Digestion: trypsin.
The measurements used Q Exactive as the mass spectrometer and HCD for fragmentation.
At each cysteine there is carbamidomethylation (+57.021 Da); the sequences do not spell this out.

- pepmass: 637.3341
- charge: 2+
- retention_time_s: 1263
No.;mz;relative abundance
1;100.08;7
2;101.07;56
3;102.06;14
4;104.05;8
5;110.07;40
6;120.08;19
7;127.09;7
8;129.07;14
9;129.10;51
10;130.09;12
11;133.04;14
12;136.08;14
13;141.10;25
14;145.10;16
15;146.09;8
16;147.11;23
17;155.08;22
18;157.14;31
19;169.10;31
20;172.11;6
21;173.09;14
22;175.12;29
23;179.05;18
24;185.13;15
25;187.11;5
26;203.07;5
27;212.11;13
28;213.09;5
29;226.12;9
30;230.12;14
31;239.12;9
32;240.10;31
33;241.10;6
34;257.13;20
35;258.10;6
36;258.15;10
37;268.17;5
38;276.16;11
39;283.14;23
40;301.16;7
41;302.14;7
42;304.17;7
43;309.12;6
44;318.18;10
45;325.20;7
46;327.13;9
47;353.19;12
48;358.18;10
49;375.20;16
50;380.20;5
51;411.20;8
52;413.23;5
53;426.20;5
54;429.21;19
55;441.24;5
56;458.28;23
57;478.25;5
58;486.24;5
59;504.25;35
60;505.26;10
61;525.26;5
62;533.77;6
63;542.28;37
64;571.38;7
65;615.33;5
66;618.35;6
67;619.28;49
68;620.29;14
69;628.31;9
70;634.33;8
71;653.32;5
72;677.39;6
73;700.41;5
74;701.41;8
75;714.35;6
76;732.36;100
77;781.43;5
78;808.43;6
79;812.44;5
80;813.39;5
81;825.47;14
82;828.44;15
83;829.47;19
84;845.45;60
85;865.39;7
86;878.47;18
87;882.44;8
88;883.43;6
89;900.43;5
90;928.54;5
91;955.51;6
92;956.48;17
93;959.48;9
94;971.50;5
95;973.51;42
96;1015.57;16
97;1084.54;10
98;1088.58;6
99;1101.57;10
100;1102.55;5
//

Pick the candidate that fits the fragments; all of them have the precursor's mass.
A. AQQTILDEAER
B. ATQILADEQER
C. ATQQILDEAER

(C)

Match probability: 99%
Annotation:
- 101.07: Imm-Q
- 102.06: Imm-E
- 145.10: a(2)+
- 155.08: b(2)-H2O+
- 173.09: b(2)+
- 175.12: y(1)+
- 283.14: b(3)-H2O+
- 304.17: y(2)+
- 358.18: y(3)-NH3+
- 375.20: y(3)+
- 411.20: b(4)-H2O+
- 429.21: b(4)+
- 478.25: y(8)-H2O++
- 486.24: y(4)-H2O+
- 504.25: y(4)+
- 542.28: y(9)-H2O++
- 619.28: y(5)+
- 714.35: y(6)-H2O+
- 732.36: y(6)+
- 845.45: y(7)+
- 882.44: b(8)-NH3+
- 956.48: y(8)-NH3+
- 973.51: y(8)+
- 1084.54: y(9)-NH3+
- 1101.57: y(9)+